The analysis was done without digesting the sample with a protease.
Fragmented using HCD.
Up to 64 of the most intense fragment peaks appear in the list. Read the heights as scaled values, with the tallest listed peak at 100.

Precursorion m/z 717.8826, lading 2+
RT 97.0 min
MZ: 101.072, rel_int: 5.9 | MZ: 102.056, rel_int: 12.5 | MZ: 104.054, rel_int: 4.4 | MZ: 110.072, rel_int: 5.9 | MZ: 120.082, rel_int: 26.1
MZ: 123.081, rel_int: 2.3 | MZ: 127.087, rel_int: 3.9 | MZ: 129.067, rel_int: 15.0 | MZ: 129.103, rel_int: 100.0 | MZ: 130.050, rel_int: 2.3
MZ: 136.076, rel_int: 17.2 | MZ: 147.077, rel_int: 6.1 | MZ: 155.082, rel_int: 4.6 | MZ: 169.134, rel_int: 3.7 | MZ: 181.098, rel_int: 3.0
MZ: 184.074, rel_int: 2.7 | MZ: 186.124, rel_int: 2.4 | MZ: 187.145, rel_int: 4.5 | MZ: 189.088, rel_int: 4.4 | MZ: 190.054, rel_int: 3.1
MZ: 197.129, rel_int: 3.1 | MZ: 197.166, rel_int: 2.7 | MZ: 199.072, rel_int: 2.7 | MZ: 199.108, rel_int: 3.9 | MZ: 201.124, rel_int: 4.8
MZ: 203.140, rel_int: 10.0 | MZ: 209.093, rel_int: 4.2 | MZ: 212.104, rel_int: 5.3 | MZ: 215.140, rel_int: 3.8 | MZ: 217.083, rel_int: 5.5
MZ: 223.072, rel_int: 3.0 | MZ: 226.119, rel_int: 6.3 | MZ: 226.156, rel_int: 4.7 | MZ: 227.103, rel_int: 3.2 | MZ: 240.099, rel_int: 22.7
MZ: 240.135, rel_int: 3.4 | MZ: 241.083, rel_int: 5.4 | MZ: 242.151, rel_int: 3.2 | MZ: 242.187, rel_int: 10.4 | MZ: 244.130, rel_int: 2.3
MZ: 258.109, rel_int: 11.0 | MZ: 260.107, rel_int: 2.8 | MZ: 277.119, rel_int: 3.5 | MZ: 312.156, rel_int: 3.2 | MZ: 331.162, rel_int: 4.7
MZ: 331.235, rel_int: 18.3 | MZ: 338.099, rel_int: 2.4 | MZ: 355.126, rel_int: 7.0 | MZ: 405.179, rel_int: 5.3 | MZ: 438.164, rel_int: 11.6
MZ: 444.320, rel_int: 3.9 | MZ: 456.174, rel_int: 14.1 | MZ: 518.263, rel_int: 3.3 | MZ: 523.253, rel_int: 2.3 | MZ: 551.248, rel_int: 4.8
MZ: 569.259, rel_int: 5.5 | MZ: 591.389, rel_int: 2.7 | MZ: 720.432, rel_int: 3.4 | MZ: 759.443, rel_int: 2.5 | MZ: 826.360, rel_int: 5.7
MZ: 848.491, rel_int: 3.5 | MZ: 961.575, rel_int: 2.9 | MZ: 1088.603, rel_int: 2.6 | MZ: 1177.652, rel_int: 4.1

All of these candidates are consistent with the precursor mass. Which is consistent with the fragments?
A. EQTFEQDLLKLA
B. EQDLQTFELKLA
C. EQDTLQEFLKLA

Choice C (EQDTLQEFLKLA). Counting the matched b and y ions gives 5 for A, 6 for B and 9 for C.

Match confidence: 0.99
Fragment annotation: {"y2 +LA": 203.140, "y3 +K": 331.235, "y4 +L": 444.320, "y5 +F": 591.389, "y6 +E": 720.432, "y7 +Q": 848.491, "y8 +L": 961.575, "y10 +DT": 1177.652, "b2 +EQ": 258.109, "b2-H2O": 240.099, "b2-NH3": 241.083, "b3-H2O": 355.126, "b4-H2O": 456.174, "b5-H2O": 569.259, "b7-H2O": 826.360, "a1": 102.056, "internal-QEF": 405.179, "internal-LQEF": 518.263, "Imm-Q": 101.072, "Imm-F": 120.082}